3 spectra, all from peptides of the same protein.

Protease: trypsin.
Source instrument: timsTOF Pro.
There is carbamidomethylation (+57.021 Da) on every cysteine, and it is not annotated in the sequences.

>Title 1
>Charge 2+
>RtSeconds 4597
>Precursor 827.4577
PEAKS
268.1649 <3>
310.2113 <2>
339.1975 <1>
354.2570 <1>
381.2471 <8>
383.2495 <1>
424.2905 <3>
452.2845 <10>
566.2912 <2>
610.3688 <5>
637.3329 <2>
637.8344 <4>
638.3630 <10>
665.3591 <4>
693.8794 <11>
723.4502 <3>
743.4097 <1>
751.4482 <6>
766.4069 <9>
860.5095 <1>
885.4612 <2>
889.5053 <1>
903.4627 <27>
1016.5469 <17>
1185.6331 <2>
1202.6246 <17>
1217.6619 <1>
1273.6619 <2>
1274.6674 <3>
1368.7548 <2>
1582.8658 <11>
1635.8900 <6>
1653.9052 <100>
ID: APVLAWIHTVEVYR
Confidence: 0.99
Annotation: 1653.91 = prec | 903.46 = y7 | 1016.55 = y8 | 1202.62 = y9 | 1582.87 = y13 | 693.88 = y11²⁺ | 452.28 = b5 | 638.36 = b6 | 766.41 = y6 | 381.25 = b4 | 751.45 = b7 | 610.37 = a6 | 665.36 = y5 | 424.29 = a5 | 1274.67 = y10 iso1 | 268.16 = b3 | 723.45 = a7 | 1273.66 = y10 | 566.29 = y4 | 310.21 = int(PVL) | 637.33 = y10²⁺ | 885.46 = y7-H2O | 743.41 = y12²⁺ | 1217.66 = b11

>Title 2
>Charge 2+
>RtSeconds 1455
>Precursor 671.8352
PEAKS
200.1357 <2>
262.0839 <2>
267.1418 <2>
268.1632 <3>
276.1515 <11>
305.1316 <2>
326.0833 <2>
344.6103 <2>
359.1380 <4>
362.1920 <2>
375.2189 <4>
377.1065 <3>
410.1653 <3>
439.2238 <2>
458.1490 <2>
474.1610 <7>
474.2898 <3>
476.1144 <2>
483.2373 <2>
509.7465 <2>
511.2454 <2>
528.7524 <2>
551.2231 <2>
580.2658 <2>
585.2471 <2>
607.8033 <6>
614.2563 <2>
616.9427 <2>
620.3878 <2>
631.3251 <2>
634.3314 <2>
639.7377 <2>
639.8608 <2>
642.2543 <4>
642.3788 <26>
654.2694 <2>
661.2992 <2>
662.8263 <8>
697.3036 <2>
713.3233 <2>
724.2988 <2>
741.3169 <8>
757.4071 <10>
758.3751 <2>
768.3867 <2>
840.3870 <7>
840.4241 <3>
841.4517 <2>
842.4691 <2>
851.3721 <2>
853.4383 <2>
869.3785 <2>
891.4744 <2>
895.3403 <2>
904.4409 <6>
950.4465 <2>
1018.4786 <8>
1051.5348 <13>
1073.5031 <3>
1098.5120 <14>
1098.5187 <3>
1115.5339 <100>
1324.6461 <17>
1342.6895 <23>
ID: QVPNM(ox)DPAVVEK
Confidence: 0.99
Annotation: 1115.53 = y10 | 642.38 = y6 | 1098.51 = y10-NH3 | 1051.53 = y10-CH4SO | 276.15 = y2 | 757.41 = y7 | 662.83 = prec-H2O²⁺ | 1018.48 = y9 | 474.16 = int(PNM(ox)D) | 904.44 = y8 | 607.80 = y11²⁺ | 642.25 = int(PNM(ox)DPA) | 359.14 = int(PNM(ox)) | 375.22 = y3 | 474.29 = y4 | 268.16 = int(PAV) | 509.75 = y9²⁺ | 200.14 = a2 | 869.38 = b8 | 262.08 = int(NM(ox)) | 950.45 = b9-H2O | 439.22 = b4 | 851.37 = b8-H2O

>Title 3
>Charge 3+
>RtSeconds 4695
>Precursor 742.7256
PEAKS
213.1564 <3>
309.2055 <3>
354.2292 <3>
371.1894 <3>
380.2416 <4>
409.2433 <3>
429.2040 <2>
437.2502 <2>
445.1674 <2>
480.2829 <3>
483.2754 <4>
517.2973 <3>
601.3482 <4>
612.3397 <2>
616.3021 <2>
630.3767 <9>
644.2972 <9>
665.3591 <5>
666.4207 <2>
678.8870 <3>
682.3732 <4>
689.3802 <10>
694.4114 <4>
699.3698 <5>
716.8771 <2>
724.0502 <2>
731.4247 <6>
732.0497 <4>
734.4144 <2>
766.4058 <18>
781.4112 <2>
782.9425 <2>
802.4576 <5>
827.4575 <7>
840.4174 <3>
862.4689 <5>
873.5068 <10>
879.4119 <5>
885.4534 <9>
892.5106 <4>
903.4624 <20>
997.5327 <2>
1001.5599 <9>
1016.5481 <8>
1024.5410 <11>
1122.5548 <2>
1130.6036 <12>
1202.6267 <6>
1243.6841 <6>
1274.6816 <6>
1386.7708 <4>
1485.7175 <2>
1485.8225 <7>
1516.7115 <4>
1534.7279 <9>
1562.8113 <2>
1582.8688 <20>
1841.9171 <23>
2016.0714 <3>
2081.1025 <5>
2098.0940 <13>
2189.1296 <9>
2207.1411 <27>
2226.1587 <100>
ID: GASDNKAPVLAWIHTVEVYR
Confidence: 0.99
Annotation: 2226.16 = prec | 1582.87 = y13 | 903.46 = y7 | 766.41 = y6 | 2098.09 = y18 | 1024.54 = b11 | 885.45 = y7-H2O | 644.30 = b7 | 1016.55 = y8 | 1485.82 = y12 | 827.46 = y14²⁺ | 1202.63 = y9 | 665.36 = y5 | 840.42 = b9 | 781.41 = b15²⁺ | 997.53 = y17-NH3²⁺ | 437.25 = y3 | 782.94 = y13-H2O²⁺ | 616.30 = a7 | 734.41 = y12-H2O²⁺ | 445.17 = b5
Likely also present: ATITPPLPEETDTMTLEQLK, charge 3, m/z 743.38; its peaks: 517.30 = y4 | 630.38 = y5 | 694.41 = b7 | 731.42 = y6 | 862.47 = y7 | 1534.73 = y13 | 1841.92 = y16

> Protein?
Cytosolic non-specific dipeptidase (cndp1, A0A6P6R0F0, Carassius auratus).

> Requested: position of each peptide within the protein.
GASDNKAPVLAWIHTVEVYR (146-165), APVLAWIHTVEVYR (152-165), QVPNMDPAVVEK (360-371).

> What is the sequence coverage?
Of the 492 residues in the protein, the peptides cover 32, or 7%.